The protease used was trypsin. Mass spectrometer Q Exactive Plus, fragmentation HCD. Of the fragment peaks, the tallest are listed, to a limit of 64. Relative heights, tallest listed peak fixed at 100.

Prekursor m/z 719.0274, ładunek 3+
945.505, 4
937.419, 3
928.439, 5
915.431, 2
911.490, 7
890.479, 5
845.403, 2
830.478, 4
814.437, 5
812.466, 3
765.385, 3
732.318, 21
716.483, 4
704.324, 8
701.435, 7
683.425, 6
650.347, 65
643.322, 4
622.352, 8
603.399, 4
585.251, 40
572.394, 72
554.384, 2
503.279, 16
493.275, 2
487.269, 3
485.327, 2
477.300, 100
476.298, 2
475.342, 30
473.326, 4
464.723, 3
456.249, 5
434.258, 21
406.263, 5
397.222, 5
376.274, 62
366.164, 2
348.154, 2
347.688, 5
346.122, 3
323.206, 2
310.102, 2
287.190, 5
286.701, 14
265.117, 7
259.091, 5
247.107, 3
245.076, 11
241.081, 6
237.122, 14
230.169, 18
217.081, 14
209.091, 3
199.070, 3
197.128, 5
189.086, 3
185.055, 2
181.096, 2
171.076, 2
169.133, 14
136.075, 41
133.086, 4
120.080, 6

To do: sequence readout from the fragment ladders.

Charge 3+ and m/z 719.0274 put the neutral mass of the precursor at 2154.060 Da.

y ladder as read from the C-terminus, with water plus a proton (19.018) as the base:
y1 376.274: +357.256 = K(+229.16)
y2 475.342: +99.068 = V
y3 572.394: +97.052 = P
y4 701.435: +129.041 = E
y5 830.478: +129.043 = E
y6 945.505: +115.027 = D
Difference between MH+ and the last y ion: 1209.56 = a gap, left open

The b series goes from the N-terminus, and its starting value is a proton (1.007):
b1 287.190: +286.183 = G with the terminal +229.16
b2 434.258: +147.068 = F
b3 585.251: +150.993 = C(+47.98)
b4 732.318: +147.067 = F
b5 845.403: +113.085 = L/I

Across the two ladders, b 845.403 to the complement of y 945.505: 365.17 = a gap, left open

Result: (tmt)-GFC(triox)FL[365.17 Da]DEEPVK(tmt), incomplete where a mass is shown. I and L are not distinguished.

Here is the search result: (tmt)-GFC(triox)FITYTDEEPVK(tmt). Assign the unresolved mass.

365.17 = TYT (calculated 365.159)
Total: 2154.060 Da calculated, 2154.060 Da from the precursor.

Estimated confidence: strong
Annotation: y3 = 572.394, y1 = 376.274, imm Y = 136.075, b3 = 585.251, y2 = 475.342, b4 = 732.318, b2 = 434.258, tag ion = 230.169, int(TY-CO) = 237.122, y3++ = 286.701, int(TD) = 217.081, int(PV-CO) = 169.133, int(DE) = 245.076, a4 = 704.324, int(TY) = 265.117, y4 = 701.435, y4-H2O = 683.425, int(EE-H2O) = 241.081, imm F = 120.080, a2 = 406.263, int(EE) = 259.091, int(PV) = 197.128, b6-H2O = 928.439, b1 = 287.190, y6 = 945.505, y5 = 830.478, int(TY-H2O) = 247.107, int(TDE) = 346.122, int(TD-CO) = 189.086, y5-H2O = 812.466, int(TD-H2O) = 199.070, int(TYT-H2O) = 348.154, b5 = 845.403, y3-H2O = 554.384, int(TYT) = 366.164